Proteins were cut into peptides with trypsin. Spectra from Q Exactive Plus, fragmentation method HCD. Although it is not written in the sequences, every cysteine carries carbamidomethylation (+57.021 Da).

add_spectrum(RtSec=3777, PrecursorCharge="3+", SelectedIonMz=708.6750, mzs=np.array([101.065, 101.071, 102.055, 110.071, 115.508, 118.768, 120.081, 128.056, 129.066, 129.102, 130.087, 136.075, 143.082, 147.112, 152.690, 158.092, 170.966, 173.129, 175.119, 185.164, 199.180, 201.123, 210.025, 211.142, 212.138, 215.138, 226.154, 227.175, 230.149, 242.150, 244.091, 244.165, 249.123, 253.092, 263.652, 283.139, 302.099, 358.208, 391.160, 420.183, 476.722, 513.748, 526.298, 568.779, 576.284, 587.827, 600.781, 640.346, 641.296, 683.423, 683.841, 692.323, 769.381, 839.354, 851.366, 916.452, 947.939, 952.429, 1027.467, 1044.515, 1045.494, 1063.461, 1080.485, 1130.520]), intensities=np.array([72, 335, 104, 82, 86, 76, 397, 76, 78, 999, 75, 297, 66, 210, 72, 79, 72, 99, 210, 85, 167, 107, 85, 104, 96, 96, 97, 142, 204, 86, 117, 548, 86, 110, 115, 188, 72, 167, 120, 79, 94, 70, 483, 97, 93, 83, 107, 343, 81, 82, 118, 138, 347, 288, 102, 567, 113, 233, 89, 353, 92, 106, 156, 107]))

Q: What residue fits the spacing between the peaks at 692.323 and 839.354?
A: gap=147.031; residue=methionine (M) with oxidation; residue mass=147.035

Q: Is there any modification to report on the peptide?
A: Yes, the peptide is modified: deamidation on N4 and oxidation on M7.

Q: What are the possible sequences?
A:
* KTPN(deam)SYM(ox)LQQFENPANPK 0.95

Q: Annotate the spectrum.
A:
129.102	y(1)-H2O
916.452	y(8)
244.165	y(2)
526.298	y(5)
120.081	immonium F
1044.515	y(9)
769.381	y(7)
640.346	y(6)
101.071	immonium Q
136.075	immonium Y
839.354	b(7)
147.112	y(1)
230.149	b(2)
283.139	internal NPA
358.208	y(3)
692.323	b(6)
391.160	internal FEN
244.091	internal EN
263.652	y(5)++
947.939	y(16)++
1063.461	b(9)-NH3
102.055	immonium E
226.154	y(2)-H2O
212.138	b(2)-H2O
476.722	b(8)++
242.150	internal LQ
420.183	b(7)++
130.087	y(1)-NH3
513.748	y(9)-H2O++

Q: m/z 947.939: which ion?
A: The identity of the m/z 947.939 peak is y(16)++: the last 16 residues (PNSYMLQQFENPANPK), charge 2+.

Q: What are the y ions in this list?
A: y1, y2, y3, y5, y6, y7, y8, y9 and y16.

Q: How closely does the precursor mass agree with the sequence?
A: Using the theoretical m/z of 708.6737, one obtains an error of +1.8 ppm.

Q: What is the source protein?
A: Cysteine synthase (AXG93_4510s1100, A0A176WGR1), residues 320 to 337.